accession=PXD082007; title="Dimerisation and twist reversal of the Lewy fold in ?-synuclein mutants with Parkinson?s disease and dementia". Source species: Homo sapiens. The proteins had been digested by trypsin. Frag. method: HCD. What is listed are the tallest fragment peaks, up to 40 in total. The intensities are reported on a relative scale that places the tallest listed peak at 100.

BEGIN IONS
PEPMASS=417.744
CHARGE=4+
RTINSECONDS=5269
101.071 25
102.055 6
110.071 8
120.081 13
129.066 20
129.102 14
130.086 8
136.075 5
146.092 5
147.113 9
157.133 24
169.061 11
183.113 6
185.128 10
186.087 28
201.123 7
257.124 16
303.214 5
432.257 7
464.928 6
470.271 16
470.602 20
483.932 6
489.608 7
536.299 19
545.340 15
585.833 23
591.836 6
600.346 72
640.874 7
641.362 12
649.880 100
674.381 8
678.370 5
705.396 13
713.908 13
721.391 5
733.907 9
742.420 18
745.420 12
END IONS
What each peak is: imm Q at 101.071 | imm E at 102.055 | internal-AG at 129.066 | y1-H2O+ at 129.102 | y1-NH3+ at 130.086 | y1+ at 147.113 | a2+ at 157.133 | b2+ at 185.128 | internal-GQ at 186.087 | internal-AGQ at 257.124 | y2+ at 303.214 | y3+ at 432.257 | y4+ at 545.340 | y10-NH3++ at 591.836 | y10++ at 600.346 | y11-H2O++ at 640.874 | y11-NH3++ at 641.362 | y11++ at 649.880 | y5+ at 674.381 | y12-NH3++ at 705.396 | y12++ at 713.908 | y13-NH3++ at 733.907 | y13++ at 742.420 | y6+ at 745.420
Peptide matches:
#1 IAGQVGRLQAELERK, confident
Bonds covered: 10 of 14 | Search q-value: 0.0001 | Order not fixed by the main ion series: I1-A2, G6-Q9